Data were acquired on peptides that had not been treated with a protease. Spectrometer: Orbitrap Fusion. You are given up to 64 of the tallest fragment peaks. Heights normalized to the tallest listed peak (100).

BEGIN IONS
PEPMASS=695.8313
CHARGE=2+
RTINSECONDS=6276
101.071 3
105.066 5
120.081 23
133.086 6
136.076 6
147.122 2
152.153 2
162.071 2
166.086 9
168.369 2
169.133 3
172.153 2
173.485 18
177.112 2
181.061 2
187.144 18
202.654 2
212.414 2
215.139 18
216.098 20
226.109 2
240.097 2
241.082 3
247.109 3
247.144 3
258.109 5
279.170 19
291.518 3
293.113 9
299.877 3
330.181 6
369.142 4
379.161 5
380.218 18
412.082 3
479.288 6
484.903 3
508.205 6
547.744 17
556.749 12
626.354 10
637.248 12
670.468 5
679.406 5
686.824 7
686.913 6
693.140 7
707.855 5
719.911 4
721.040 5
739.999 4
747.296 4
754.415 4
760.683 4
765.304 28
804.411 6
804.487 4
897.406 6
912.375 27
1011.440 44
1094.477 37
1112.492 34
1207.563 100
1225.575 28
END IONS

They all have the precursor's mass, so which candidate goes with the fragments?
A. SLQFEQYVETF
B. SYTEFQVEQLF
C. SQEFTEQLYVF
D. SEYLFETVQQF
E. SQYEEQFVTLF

The peptide is SQYEEQFVTLF (E). Matched b and y fragment ions: 2 for A, 4 for B, 3 for C, 2 for D and 15 for E.

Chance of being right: 99%
Fragment assignments: y1+ 166.086, y2+ 279.170, y3+ 380.218, y4+ 479.288, y5+ 626.354, y6+ 754.415, b2+ 216.098, b3+ 379.161, b4+ 508.205, b5+ 637.248, b6+ 765.304, b7+ 912.375, b8+ 1011.440, b9+ 1112.492, b10+ 1225.575, b6-H2O+ 747.296, b9-H2O+ 1094.477, b10-H2O+ 1207.563, parent-H2O++ 686.824, TL-CO internal 187.144, TL internal 215.139, EQ-H2O internal 240.097, FV internal 247.144, EQ internal 258.109, YE internal 293.113, imm(Q) 101.071, imm(F) 120.081, imm(Y) 136.076